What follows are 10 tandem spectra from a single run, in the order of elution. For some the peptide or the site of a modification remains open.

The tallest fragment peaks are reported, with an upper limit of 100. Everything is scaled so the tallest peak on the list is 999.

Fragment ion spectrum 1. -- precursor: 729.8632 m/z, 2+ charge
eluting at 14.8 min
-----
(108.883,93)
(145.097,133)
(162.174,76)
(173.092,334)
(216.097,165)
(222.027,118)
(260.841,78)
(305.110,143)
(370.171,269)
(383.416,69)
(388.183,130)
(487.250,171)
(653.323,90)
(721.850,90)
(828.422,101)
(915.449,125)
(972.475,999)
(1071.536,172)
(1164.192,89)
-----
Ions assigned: 828.422 (y8), 915.449 (y9), 972.475 (y10), 1071.536 (y11), 173.092 (b2), 388.183 (b4), 487.250 (b5), 653.323 (y6-17), 370.171 (b4-18), 145.097 (a2), 216.097 (int. TN)
Possible sequences:
- TATNVGSGTGSHLEK (90%)
Calculated mass: 1457.7110 Da | Precursor error: +0.6 ppm | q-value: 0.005 | Protein: Uncharacterized protein (PSYICH_LOCUS6086, A0A9P0G9I3) | Taxon: Psylliodes chrysocephalus

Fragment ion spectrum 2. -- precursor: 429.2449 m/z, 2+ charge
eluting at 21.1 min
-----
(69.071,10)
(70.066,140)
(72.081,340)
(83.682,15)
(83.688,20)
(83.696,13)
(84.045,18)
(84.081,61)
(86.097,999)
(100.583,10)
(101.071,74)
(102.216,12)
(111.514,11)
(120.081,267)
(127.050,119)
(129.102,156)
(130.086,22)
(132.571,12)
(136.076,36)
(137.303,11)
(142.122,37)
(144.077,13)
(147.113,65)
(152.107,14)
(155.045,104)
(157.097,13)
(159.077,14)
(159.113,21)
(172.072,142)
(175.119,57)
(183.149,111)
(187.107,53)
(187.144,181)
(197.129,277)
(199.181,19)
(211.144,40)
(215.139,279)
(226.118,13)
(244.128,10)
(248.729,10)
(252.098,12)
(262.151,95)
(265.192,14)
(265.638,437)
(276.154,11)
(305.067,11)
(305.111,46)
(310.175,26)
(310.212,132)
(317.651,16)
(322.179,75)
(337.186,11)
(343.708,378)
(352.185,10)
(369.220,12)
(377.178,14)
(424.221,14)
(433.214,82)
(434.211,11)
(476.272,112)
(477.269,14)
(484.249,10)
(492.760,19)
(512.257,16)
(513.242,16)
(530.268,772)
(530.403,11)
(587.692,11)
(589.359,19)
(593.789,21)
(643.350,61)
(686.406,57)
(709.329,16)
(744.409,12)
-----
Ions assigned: 175.119 (y1), 433.214 (y4), 530.268 (y5), 265.638 (y5(2+)), 643.350 (y6), 322.179 (y6(2+)), 744.409 (y7), 215.139 (b2), 512.257 (y5-18), 513.242 (y5-17), 197.129 (b2-18), 310.212 (b3-18), 187.144 (a2), 144.077 (int. GN-28), 172.072 (int. GN), 183.149 (int. IP-28), 211.144 (int. IP), 70.066 (P immonium), 86.097 (L/I immonium)
Possible sequences:
- LTIPSGNR (80%)

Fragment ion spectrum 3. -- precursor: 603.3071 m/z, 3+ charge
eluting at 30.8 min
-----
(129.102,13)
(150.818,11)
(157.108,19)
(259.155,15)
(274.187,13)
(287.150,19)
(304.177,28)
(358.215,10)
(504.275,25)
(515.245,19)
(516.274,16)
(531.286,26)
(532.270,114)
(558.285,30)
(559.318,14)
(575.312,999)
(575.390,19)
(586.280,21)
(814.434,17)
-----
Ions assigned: -
Possible sequences: no confident match

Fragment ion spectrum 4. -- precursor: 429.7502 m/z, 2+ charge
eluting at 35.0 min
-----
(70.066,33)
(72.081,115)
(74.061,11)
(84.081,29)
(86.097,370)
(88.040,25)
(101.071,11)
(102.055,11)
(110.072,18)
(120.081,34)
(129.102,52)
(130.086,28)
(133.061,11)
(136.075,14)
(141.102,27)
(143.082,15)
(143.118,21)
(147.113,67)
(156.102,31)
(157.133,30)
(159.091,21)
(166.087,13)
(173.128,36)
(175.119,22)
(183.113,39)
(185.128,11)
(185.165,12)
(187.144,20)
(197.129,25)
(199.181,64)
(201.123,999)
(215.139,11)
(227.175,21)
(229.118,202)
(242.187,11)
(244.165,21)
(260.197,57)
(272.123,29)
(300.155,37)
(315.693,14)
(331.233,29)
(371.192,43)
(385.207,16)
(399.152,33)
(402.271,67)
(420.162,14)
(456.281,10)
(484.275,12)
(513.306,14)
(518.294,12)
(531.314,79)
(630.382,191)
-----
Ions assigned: 147.113 (y1), 260.197 (y2), 331.233 (y3), 402.271 (y4), 531.314 (y5), 630.382 (y6), 315.693 (y6(2+)), 229.118 (b2), 129.102 (y1-18), 130.086 (y1-17), 242.187 (y2-18), 513.306 (y5-18), 88.040 (a1), 201.123 (a2), 143.082 (int. AA), 157.133 (int. AL-28), 185.128 (int. AL), 272.123 (int. EAA), 300.155 (int. VEA), 371.192 (int. VEAA), 385.207 (int. EAAL), 72.081 (V immonium), 84.081 (K-17 immonium), 86.097 (L/I immonium), 102.055 (E immonium)
Possible sequences:
- DIVEAALK (98%)
Calculated mass: 857.4858 Da | Precursor error: +0.0 ppm | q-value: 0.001 | Protein: Protein disulfide-isomerase A6 homolog (PSYICH_LOCUS4479, A0A9P0CPK9) | Taxon: Psylliodes chrysocephalus

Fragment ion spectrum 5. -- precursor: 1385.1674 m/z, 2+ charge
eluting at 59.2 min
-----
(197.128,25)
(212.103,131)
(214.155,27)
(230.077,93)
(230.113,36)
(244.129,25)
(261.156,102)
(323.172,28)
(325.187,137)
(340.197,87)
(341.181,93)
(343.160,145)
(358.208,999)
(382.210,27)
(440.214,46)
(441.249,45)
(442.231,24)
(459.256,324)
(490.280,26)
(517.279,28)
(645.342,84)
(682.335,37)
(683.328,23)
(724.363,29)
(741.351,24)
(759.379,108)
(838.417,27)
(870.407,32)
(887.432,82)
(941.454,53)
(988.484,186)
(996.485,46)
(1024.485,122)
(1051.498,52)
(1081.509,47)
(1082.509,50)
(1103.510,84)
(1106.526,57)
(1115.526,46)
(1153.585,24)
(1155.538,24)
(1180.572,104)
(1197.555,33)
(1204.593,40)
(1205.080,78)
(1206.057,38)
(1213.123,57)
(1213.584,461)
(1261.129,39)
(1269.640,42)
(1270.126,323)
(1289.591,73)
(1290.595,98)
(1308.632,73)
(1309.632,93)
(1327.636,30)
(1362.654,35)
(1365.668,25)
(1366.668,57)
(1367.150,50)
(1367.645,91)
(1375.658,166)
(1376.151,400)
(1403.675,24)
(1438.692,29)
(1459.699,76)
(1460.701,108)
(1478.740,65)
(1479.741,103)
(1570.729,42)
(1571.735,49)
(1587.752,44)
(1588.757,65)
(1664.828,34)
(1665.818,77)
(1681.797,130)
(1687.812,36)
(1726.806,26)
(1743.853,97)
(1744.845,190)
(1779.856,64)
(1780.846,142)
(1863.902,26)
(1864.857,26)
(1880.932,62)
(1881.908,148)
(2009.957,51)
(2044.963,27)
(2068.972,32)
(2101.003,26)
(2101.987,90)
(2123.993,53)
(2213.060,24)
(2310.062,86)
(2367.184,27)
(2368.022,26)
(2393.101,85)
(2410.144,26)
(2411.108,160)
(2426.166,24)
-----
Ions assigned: -
Possible sequences: no peptide assigned
Seems to contain ions of: NDLPVQGYHGVQGLWDTQNWTPNK/2 at m/z 1384.17, with 230.077 (b2), 261.156 (y2), 343.160 (b3), 358.208 (y3), 440.214 (b4), 459.256 (y4), 724.363 (b7), 759.379 (y6), 887.432 (b8), 988.484 (y8), 1024.485 (b9), 1081.509 (b10), 1103.510 (y9), 1180.572 (b11), 1289.591 (y10), 1308.632 (b12), 1459.699 (y12), 1478.740 (b14), 1587.752 (y13), 1664.828 (b15), 1743.853 (y15), 1779.856 (b16)

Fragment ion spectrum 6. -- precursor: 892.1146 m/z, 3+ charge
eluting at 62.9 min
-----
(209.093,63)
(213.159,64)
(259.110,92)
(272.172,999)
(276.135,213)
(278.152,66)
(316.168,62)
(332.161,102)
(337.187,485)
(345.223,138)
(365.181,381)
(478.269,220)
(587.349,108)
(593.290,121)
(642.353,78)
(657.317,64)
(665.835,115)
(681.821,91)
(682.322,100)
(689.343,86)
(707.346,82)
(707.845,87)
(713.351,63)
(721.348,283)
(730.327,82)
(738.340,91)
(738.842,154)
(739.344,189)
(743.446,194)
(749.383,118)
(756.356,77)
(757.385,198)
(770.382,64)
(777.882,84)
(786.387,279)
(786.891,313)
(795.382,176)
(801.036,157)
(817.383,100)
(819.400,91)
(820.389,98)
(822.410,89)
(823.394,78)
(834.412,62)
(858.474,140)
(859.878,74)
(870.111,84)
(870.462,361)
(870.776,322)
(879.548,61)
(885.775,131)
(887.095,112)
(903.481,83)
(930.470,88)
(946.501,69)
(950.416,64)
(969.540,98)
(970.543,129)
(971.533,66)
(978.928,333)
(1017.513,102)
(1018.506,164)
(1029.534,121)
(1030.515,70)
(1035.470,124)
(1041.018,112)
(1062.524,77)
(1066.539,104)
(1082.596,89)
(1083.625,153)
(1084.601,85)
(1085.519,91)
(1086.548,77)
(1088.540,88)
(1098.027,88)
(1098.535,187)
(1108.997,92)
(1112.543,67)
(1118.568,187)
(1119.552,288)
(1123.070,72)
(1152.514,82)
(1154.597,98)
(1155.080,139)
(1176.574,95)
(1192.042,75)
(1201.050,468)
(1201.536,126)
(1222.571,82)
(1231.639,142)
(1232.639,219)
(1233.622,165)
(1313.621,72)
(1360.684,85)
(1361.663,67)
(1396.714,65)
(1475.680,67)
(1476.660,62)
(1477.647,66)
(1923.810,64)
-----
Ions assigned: -
Possible sequences: none found

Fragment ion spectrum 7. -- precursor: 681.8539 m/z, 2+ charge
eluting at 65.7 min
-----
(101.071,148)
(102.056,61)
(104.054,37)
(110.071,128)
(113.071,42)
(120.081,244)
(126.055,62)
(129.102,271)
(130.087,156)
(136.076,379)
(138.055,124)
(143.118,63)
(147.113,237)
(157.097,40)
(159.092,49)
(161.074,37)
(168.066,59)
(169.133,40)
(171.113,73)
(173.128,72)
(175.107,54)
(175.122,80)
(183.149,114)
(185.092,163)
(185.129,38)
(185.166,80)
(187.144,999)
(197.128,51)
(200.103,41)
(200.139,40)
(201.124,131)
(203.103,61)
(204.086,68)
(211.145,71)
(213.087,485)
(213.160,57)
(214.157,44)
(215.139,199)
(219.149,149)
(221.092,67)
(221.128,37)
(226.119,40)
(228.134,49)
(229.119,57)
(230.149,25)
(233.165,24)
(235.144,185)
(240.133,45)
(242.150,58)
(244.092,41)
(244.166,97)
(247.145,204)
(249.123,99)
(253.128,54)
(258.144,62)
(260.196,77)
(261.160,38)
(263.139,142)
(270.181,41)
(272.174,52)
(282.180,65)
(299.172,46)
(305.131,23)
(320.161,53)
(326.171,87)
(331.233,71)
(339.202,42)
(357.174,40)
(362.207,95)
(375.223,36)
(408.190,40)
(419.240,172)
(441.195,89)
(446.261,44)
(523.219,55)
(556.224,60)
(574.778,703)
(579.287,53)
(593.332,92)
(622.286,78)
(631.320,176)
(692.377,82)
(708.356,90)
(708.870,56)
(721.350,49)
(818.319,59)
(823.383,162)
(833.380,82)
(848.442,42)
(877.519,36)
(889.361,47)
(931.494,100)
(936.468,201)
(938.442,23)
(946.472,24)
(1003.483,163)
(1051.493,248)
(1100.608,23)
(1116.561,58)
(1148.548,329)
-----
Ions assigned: 175.122 (y1), 419.240 (y3), 631.320 (y5), 833.380 (y7), 946.472 (y8), 1003.483 (y9), 1116.561 (y10), 247.145 (b2), 408.190 (y7-18(2+)), 219.149 (a2), 120.081 (F immonium)
Possible sequences:
- VFIGLSDPDPFR (75%)

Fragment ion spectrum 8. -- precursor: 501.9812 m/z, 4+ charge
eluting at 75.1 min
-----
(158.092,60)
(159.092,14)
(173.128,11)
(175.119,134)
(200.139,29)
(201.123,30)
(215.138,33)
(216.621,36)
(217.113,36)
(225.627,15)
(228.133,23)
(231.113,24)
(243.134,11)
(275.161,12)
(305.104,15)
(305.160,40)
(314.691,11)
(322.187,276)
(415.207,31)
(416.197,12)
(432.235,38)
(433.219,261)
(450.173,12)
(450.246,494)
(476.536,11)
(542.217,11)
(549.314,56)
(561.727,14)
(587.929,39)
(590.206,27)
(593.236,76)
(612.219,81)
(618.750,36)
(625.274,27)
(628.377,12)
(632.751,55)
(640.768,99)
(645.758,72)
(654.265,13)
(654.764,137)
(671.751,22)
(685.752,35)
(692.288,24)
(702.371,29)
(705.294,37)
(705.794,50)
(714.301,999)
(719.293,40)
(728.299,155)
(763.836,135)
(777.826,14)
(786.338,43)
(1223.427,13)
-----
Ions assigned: -
Possible sequences: not identified

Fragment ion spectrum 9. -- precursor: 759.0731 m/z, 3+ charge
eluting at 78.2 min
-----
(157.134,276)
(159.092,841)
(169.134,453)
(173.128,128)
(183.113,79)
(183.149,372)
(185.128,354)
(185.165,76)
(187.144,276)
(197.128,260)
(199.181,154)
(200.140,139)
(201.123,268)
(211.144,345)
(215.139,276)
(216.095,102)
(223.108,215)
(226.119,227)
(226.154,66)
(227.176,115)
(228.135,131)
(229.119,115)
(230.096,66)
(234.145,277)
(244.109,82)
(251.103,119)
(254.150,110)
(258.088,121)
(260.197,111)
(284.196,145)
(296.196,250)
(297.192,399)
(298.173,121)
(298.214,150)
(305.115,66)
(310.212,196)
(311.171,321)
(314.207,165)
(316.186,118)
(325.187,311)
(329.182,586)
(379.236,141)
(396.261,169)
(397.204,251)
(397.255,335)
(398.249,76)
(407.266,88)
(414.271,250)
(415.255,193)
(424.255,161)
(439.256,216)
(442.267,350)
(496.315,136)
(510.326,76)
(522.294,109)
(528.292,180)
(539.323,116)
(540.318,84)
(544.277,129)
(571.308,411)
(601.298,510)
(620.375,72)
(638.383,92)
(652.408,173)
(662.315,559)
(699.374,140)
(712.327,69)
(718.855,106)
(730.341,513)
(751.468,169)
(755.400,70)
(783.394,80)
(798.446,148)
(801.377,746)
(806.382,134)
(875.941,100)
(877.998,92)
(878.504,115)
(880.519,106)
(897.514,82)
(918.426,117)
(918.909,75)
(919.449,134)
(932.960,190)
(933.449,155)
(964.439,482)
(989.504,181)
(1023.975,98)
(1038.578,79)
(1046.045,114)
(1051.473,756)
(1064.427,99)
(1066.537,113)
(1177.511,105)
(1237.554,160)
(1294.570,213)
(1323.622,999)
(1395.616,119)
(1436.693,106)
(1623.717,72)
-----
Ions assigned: 260.197 (y2), 407.266 (y3), 699.374 (y5), 798.446 (y6), 897.514 (y7), 875.941 (y15(2+)), 932.960 (y16(2+)), 989.504 (y17(2+)), 1046.045 (y18(2+)), 185.128 (b2), 298.214 (b3), 157.134 (a2)
Possible sequences:
- ALILNGYGDKDFAVVYEFLK (90%)
Calculated mass: 2274.1936 Da | Precursor error: +1.7 ppm | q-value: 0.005 | Protein: 3-hydroxyisobutyrate dehydrogenase (PSYICH_LOCUS6988, A0A9P0GDR8) | Taxon: Psylliodes chrysocephalus
Probable second peptide in the scan: ITNLPIVETGWSYAEGFYSK/3 at m/z 759.05, with 215.139 (b2), 234.145 (y2), 329.182 (b3), 442.267 (b4), 539.323 (b5), 544.277 (y4), 601.298 (y5), 652.408 (b6), 730.341 (y6), 751.468 (b7), 801.377 (y7), 880.519 (b8), 964.439 (y8), 1051.473 (y9), 1237.554 (y10), 1294.570 (y11)

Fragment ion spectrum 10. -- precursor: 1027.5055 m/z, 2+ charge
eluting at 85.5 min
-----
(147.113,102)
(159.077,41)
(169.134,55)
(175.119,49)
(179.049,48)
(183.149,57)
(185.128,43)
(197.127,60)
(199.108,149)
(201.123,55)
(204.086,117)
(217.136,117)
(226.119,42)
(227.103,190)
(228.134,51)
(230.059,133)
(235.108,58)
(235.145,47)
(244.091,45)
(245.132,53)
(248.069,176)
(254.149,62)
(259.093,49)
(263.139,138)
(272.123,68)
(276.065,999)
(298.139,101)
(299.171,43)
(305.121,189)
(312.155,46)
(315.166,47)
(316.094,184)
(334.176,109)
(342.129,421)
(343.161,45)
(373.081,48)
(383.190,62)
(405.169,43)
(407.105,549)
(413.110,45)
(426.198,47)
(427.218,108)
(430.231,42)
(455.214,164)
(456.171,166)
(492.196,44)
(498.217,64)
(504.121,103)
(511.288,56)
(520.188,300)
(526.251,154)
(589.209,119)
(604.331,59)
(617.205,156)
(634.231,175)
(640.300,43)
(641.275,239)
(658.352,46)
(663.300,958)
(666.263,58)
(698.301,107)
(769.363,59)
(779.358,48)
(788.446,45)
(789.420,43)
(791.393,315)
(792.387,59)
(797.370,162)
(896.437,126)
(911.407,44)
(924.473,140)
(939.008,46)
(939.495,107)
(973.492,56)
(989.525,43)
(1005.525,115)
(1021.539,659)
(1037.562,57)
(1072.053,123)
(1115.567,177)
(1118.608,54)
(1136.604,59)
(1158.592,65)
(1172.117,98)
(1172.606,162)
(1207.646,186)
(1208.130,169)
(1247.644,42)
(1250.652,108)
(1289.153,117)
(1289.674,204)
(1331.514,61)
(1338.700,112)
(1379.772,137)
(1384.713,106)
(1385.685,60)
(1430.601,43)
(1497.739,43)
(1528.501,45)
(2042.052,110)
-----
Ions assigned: -
Possible sequences: no confident match

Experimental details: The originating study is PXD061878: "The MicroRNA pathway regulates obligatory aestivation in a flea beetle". Taxonomy: Psylliodes chrysocephalus. The study asks whether the microRNA pathway regulates obligatory summer dormancy (aestivation) in the cabbage stem flea beetle. Female adults fed dsRNA against Dicer-1 and Drosha, or control dsRNA against GFP, were sampled before aestivation (5 days) and during aestivation (15 days), with controls also at 30 days. Whole-body proteomes were compared by label-free quantification. Conditions of this sample: material: whole body, adult females (pool of 4). The digest was prepared with trypsin. Mass spectrometer: Q Exactive. Fragmentation method: HCD.